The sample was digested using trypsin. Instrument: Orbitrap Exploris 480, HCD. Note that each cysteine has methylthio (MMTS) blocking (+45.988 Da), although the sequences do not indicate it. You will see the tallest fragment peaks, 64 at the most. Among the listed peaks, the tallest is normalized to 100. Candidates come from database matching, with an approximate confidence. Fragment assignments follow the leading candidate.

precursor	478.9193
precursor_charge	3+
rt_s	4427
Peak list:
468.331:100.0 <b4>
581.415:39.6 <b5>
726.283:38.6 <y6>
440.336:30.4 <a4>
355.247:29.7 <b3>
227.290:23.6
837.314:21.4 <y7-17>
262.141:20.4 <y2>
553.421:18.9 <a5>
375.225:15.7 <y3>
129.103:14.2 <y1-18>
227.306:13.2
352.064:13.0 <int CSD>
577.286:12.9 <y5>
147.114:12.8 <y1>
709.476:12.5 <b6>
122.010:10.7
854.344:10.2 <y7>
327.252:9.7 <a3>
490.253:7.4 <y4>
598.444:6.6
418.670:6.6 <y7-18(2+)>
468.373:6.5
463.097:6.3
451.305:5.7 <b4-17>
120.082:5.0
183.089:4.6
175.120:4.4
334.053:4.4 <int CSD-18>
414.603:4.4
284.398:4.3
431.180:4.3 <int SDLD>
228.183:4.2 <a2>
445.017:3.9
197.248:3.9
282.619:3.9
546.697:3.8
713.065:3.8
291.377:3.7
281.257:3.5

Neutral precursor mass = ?
1433.736 Da, obtained as 3 × (m/z − 1.00728).

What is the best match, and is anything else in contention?
RVVLLQCSDLDK
Estimated probability: 0.99

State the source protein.
Pleckstrin homology (PH) domain-containing protein (DL4605C, F4JNE2), residues 3873 to 3884 (other genes whose proteins hold it: 5).

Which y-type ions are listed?
y1, y2, y3, y4, y5, y6 and y7.

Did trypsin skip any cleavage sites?
1 missed: after R1.

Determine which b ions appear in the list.
b3, b4, b5 and b6.